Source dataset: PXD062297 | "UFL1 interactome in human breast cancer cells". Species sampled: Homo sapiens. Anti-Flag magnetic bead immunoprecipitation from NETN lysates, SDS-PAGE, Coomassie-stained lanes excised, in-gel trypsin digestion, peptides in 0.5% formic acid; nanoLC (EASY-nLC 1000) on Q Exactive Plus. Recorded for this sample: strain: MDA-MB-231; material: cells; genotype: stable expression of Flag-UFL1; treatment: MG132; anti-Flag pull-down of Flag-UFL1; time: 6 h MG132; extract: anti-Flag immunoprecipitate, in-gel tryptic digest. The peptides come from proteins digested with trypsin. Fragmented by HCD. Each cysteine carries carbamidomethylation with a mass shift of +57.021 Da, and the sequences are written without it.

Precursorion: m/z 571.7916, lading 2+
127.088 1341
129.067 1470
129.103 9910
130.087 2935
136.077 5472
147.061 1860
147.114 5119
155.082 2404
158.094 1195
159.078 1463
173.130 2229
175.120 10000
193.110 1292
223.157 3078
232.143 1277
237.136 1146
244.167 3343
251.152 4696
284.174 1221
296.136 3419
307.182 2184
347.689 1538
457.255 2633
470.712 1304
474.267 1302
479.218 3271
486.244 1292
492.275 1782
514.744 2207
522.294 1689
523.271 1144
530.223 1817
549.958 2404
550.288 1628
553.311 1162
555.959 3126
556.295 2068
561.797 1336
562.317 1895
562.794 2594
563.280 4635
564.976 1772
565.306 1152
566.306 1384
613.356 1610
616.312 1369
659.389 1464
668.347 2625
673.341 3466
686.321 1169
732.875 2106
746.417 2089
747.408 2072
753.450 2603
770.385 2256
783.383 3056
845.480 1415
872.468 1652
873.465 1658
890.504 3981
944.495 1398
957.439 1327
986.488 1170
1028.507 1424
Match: PGPYDRPGAGR (99%)
PTMs: none | Calculated mass: 1141.5629 Da | Intensity explained: 30% | Observed mass: 1141.569 Da | Order taken from the database: P3-D5, G8-A9
Peak identities:
127.088 → a2
136.077 → imm. Y
155.082 → b2
158.094 → y1-NH3
175.120 → y1
232.143 → y2
307.182 → y6++
457.255 → y5
486.244 → y9-NH3++
523.271 → y10++
530.223 → b5
562.794 → p-H2O++
563.280 → p-NH3++
613.356 → y6
686.321 → b6
783.383 → b7
1028.507 → y10-NH3